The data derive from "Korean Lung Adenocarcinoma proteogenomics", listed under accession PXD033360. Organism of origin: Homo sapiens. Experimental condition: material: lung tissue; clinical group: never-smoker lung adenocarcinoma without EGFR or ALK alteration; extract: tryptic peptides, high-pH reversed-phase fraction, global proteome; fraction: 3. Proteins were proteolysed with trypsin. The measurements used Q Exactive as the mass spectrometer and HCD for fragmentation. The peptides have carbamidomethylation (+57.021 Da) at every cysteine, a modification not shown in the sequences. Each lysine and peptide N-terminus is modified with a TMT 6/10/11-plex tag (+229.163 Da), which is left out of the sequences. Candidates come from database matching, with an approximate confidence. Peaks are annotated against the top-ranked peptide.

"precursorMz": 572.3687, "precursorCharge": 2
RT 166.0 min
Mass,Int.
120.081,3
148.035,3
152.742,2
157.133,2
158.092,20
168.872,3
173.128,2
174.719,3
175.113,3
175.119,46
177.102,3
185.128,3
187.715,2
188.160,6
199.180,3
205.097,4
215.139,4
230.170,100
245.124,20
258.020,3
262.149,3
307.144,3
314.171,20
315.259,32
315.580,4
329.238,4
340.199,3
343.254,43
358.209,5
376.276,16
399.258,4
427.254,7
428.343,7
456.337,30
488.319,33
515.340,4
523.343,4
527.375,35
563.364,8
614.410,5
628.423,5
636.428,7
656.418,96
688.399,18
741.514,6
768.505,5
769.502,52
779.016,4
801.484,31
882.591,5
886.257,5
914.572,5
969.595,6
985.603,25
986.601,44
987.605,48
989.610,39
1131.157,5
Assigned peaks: y1 +R (175.12), y2 +S (262.15), y4 +LL (488.32), y6 +AE (688.40), y7 +I (801.48), b1 +L (343.25), b2 +I (456.34), b3 +A (527.38), b4 +E (656.42), b5 +L (769.50), b6 +L (882.59), y1-NH3 (158.09), y2-NH3 (245.12), y3-NH3 (358.21), a1 (315.26), a2 (428.34), a4 (628.42), prec-H2O 2+ (563.36), int. IA-CO (157.13), int. IA (185.13), int. IAE (314.17), int. IAEL (427.25), intact tag (230.17)
Potential peptides: {"LIAELLSR": "about even", "ILAEILSR": "about even"}
I/L variants: identical fragment masses.
Neutral mass: 1142.723 Da